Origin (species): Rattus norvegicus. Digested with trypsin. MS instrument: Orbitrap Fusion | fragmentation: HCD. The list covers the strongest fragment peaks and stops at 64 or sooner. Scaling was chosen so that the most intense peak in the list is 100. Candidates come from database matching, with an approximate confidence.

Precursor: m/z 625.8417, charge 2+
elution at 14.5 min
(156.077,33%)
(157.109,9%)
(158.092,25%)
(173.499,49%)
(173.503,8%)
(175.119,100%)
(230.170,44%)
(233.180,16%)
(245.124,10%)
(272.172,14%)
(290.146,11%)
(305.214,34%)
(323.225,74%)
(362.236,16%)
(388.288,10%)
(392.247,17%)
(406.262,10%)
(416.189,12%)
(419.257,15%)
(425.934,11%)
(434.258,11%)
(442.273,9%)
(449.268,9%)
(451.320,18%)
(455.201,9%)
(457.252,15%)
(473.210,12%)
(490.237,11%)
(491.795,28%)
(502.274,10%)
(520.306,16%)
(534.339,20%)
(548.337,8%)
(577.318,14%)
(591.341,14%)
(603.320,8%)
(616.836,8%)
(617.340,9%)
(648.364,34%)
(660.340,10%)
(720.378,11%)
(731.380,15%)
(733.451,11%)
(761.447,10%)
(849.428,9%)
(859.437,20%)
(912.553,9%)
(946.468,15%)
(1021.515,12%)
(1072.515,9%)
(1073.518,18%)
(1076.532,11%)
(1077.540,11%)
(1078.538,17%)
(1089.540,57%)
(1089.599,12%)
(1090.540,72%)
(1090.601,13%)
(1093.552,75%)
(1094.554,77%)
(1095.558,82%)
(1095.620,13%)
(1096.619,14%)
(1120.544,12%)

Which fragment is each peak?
{"157.11": "y1-18", "158.09": "y1-17", "175.12": "y1", "245.12": "y2-17", "305.21": "intact tag", "392.25": "b1", "416.19": "y5-17", "449.27": "b2", "473.21": "y6-17", "490.24": "y6", "520.31": "b3", "591.34": "b4", "603.32": "y7", "616.84": "p-18(2+)", "617.34": "p-18(2+) 13C", "648.36": "b5", "660.34": "y8", "731.38": "y9", "733.45": "a6", "761.45": "b6", "859.44": "y11"}

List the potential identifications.
[TMTpro]-SGAAGLGGGGSR 99%

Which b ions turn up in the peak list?
b1, b2, b3, b4, b5 and b6.

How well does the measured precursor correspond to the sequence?
That is an error of -0.9 ppm, since the calculated m/z is 625.8423.

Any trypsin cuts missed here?
None present.